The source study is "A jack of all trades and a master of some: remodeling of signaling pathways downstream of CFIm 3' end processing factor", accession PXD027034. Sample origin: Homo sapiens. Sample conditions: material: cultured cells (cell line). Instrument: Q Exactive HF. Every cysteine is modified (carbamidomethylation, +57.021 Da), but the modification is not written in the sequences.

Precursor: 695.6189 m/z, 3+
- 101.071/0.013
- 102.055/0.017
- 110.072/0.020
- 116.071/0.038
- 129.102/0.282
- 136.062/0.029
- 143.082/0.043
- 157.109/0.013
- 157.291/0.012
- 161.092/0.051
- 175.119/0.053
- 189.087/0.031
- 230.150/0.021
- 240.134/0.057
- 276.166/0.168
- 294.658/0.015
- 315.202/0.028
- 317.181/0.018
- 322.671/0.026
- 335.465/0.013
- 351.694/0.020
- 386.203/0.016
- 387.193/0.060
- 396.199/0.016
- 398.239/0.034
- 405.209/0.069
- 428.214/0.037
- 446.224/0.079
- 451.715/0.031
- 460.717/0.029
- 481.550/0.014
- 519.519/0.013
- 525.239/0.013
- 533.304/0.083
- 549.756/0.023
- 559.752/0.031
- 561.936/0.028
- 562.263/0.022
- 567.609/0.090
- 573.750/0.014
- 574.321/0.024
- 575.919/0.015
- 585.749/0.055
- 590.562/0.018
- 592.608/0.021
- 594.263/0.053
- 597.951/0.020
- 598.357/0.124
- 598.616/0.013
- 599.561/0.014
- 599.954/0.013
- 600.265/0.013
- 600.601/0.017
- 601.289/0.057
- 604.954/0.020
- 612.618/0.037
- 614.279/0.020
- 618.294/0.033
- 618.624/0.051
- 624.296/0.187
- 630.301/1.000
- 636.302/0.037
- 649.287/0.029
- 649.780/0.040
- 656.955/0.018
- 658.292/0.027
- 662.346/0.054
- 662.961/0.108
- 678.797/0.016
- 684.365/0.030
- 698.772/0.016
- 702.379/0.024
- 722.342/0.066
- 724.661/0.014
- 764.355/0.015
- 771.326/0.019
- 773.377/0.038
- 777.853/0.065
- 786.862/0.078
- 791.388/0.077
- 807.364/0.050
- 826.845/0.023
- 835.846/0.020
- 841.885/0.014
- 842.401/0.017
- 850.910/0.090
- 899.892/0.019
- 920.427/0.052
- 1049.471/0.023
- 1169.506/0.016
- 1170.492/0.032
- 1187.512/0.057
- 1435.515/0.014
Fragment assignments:
ion	m/z
y1 +R	175.119
y2 +T	276.166
y3 +E	405.209
y4 +K	533.304
y5 +E	662.346
y6 +E	791.388
y6 2+	396.199
y7 +E	920.427
y7 2+	460.717
y8 +E	1049.471
y8 2+	525.239
b2 +ST	189.087
b3 +K	317.181
b4 +E	446.224
b5 +K	574.321
b6 +Q	702.379
b6 2+	351.694
y1-H2O	157.109
y3-H2O	387.193
y5-H2O 2+	322.671
y6-H2O	773.377
y7-H2O 2+	451.715
y9-H3PO4 2+	559.752
y12-H3PO4 2+	771.326
y13-H3PO4 2+	835.846
y14-H3PO4 2+	899.892
b4-H2O	428.214
b6-H2O	684.365
b7-H3PO4 2+	386.203
a2	161.092
p-H3PO4 3+	662.961
immonium Q	101.071
immonium E	102.055
Potential peptides:
* STKEKQS[Phospho]S[Phospho]EEEEKETR, probability 99%
Modified residues: phosphorylation on S7 and phosphorylation on S8; Theoretical neutral mass: 2083.8348 Da; Mass error: +0.0 ppm; Explained intensity: 29%; Protein: Zinc transporter SLC39A7 (SLC39A7, Q92504); Residues: 269-284; Taxon: Homo sapiens; Order not shown by the fragments: S1-T2